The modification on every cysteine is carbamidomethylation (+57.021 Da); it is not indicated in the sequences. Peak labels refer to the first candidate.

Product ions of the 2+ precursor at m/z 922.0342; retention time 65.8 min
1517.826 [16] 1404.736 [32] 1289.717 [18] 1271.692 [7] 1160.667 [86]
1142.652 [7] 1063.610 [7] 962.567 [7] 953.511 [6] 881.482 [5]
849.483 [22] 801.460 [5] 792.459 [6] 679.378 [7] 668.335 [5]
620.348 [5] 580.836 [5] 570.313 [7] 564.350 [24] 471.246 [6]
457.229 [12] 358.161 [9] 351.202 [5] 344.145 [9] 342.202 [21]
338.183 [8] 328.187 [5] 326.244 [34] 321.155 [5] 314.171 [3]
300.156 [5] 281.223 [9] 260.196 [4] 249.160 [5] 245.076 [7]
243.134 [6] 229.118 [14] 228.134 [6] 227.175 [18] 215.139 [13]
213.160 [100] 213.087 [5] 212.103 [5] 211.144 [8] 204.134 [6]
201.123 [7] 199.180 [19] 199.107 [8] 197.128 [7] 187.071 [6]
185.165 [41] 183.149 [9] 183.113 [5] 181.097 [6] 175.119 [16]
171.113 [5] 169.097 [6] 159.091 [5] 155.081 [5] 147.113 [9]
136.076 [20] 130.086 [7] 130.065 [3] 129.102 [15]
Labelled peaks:
y1 +R	175.119
y2 +Y	338.183
y4 +LL	564.350
y5 +D	679.378
y6 +L	792.459
y7 +G	849.483
y8 +L	962.567
y9 +T	1063.610
y10 +P	1160.667
y10++	580.836
y11 +E	1289.717
y12 +D	1404.736
y13 +L	1517.826
b2 +VL	213.160
b3 +I	326.244
y2-NH3	321.155
y10-H2O	1142.652
y11-H2O	1271.692
a2	185.165
internal LG	171.113
internal PT-H2O	181.097
internal TL-H2O	197.128
internal PT	199.107
internal LI-CO	199.180
internal LD-CO	201.123
internal TL	215.139
internal LI	227.175
internal LD	229.118
internal DE	245.076
internal ILD	342.202
internal LDE	358.161
internal ILDE	471.246
imm(Y)	136.076
Best match: VLILDEPTLGLDLLYR, 99%
PTMs: none
Chemical formula: C86H143N19O25
Share of listed intensity explained: 76%
Backbone bonds with an ion: 13 of 15
Taxon: Aliivibrio salmonicida
Precursor neutral mass: 1842.054 Da

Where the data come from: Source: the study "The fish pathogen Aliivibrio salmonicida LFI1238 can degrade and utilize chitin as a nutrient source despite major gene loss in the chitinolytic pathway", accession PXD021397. Species: Aliivibrio salmonicida LFI1238. Recorded for this sample: strain: LFI1238; medium: minimal medium with 1% beta-chitin as sole carbon source; time: mid-exponential phase. Enzymatic digestion was performed using trypsin. For these measurements the instrument was Q Exactive and fragmentation was done by HCD.